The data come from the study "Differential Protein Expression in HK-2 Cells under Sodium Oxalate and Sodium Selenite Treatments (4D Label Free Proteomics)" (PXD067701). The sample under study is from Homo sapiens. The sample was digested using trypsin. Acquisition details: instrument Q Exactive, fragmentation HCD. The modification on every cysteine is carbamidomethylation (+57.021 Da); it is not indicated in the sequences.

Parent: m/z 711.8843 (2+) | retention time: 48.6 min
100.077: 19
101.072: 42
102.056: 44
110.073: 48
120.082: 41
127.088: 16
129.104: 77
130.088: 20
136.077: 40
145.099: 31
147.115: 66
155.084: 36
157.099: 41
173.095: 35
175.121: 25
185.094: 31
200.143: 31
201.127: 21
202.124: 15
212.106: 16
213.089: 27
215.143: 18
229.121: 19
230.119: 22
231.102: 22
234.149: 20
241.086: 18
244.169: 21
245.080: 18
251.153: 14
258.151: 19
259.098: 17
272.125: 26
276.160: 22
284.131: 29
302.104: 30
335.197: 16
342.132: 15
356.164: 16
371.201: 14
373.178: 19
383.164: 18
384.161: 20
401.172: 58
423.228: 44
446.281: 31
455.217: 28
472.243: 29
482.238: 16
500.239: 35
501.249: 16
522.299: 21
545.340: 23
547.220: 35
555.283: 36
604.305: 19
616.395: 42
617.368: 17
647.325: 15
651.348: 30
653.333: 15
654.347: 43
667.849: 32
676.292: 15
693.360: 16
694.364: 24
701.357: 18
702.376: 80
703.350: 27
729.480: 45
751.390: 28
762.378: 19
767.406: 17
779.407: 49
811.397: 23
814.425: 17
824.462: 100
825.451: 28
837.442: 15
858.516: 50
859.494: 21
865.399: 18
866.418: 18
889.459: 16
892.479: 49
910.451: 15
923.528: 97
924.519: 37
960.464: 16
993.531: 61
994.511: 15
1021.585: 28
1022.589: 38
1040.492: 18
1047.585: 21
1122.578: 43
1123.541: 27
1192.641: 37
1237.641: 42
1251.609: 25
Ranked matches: {"VGDEVVGIVGYTSK": "firm, 99%"}
Mods: none; Chemical formula: C63H103N15O22; Monoisotopic mass: 1421.7402 Da; Mass error: +9.7 ppm; Backbone bonds with an ion: 10 of 13; Taxon: Homo sapiens; Measured neutral mass: 1421.754 Da; Peptide ends: one end was not made by the enzyme; Order not shown by the fragments: V1-G2, G7-I8, G10-Y11
Ion assignments: 102.056 = Imm-E, 129.104 = a2, 130.088 = y1-17, 136.077 = Imm-Y, 147.115 = y1, 157.099 = b2, 234.149 = y2, 272.125 = b3, 302.104 = int GDE, 335.197 = y3, 373.178 = a4, 383.164 = b4-18, 401.172 = b4, 472.243 = a5, 500.239 = b5, 555.283 = y5, 654.347 = y6, 824.462 = y8, 923.528 = y9, 1022.589 = y10